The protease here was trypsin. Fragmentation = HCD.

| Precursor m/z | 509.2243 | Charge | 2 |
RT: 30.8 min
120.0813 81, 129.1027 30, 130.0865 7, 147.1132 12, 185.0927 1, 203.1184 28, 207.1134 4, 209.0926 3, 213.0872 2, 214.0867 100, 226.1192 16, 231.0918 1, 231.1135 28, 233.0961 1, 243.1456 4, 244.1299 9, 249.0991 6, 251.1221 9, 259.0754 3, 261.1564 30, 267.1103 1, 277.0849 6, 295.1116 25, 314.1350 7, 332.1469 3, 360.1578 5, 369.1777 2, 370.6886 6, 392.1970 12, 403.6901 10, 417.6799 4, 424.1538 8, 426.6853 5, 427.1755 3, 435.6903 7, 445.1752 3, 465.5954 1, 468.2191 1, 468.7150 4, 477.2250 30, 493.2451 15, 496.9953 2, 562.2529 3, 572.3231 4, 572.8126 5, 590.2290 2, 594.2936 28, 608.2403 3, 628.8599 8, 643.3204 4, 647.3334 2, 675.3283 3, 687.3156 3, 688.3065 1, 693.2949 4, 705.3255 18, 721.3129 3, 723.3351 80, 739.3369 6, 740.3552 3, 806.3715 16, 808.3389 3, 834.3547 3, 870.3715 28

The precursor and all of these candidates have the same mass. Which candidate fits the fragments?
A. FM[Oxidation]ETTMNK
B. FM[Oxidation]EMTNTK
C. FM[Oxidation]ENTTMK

FM[Oxidation]ETTMNK, listed as A.

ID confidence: 0.99
Ions assigned:
mz,ion
120.0813,immonium F
723.3351,y6
477.2250,precursor-CH4SO^2+
261.1564,y2
129.1027,y1-H2O
594.2936,y5
870.3715,y7
231.1135,b2-CH4SO
295.1116,b2
705.3255,y6-H2O
806.3715,y7-CH4SO
493.2451,y4
392.1970,y3
147.1132,y1
403.6901,y7-CH4SO^2+
244.1299,y2-NH3
424.1538,b3
314.1350,int(ETT-H2O)
435.6903,y7^2+
130.0865,y1-NH3
277.0849,int(M[Oxidation]E)
360.1578,b3-CH4SO
426.6853,y7-H2O^2+
243.1456,y2-H2O
693.2949,b6-CH4SO
608.2403,b5-H2O
562.2529,b5-CH4SO
332.1469,int(ETT)
427.1755,y7-NH3^2+
259.0754,int(M[Oxidation]E-H2O)
233.0961,int(TM)